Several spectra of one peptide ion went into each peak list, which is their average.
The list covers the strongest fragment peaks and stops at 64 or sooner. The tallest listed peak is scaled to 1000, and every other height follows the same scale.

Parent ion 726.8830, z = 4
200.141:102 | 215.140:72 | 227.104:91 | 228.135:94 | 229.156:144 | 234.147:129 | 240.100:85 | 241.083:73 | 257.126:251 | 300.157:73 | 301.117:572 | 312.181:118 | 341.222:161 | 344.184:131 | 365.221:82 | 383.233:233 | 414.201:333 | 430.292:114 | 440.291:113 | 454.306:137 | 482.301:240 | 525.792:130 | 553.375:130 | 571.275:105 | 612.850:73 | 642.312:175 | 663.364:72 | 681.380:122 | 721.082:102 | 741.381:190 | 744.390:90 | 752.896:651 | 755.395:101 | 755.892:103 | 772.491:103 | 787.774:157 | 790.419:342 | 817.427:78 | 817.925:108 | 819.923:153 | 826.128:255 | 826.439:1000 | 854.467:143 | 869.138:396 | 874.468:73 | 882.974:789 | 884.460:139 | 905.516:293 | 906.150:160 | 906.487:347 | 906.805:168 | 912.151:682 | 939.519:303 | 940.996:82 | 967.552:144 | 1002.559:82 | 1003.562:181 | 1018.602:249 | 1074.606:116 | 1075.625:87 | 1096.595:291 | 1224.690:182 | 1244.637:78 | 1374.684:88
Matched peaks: 234.147 [y2], 571.275 [y5], 642.312 [y6], 741.381 [y7], 854.467 [y8], 967.552 [y9], 1096.595 [y10], 1224.690 [y11], 612.850 [y11^2], 681.380 [y12^2], 721.082 [y20^3], 787.774 [y22^3], 869.138 [y24^3], 912.151 [y25^3], 300.157 [b3]
Peptide call: GLEEDAEGLRAFAALHKELIVASSYSK [firm]
Modifications: none; Molecular formula: C129H206N34O42; Cleavages seen: 13 of 26; Order not shown by the fragments: G1-L2, E4-D5, A6-E7, G8-L15, S23-Y25, S26-K27

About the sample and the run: Taxonomy: Escherichia coli. Note that fragmentation was by HCD.